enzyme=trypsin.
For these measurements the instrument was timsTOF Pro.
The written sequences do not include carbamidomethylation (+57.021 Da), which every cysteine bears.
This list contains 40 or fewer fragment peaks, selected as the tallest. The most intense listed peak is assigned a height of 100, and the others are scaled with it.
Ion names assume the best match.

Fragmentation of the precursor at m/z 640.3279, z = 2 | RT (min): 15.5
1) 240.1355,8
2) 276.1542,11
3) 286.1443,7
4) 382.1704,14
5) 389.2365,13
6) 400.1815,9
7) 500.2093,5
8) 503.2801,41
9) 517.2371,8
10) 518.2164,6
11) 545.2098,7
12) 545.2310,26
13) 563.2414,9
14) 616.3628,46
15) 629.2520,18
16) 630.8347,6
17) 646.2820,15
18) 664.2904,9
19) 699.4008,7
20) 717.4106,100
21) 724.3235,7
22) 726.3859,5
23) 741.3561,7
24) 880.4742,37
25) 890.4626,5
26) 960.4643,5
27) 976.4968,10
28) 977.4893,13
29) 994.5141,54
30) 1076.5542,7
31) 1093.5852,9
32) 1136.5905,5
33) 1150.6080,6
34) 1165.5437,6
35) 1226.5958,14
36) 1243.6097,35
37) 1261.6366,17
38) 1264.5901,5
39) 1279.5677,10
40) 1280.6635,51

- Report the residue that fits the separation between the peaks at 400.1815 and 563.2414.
  With a residue mass of 163.0633, tyrosine (Y) matches the gap of 163.0599.

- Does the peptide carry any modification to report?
  No, nothing to report.

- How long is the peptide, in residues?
  Residues: 11.

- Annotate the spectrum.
  717.4106: y6; 994.5141: y8; 616.3628: y5; 503.2801: y4; 880.4742: y7; 545.2310: b5-H2O; 646.2820: b6-H2O; 382.1704: b4-H2O; 389.2365: y3; 977.4893: y8-NH3; 276.1542: y2; 976.4968: y8-H2O; 563.2414: b5; 400.1815: b4; 664.2904: b6; 1093.5852: y9; 699.4008: y6-H2O; 1076.5542: y9-NH3; 1150.6080: y10

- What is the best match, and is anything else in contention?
  EGVNYTINLEK
Est. probability: 99%
Close rivals: none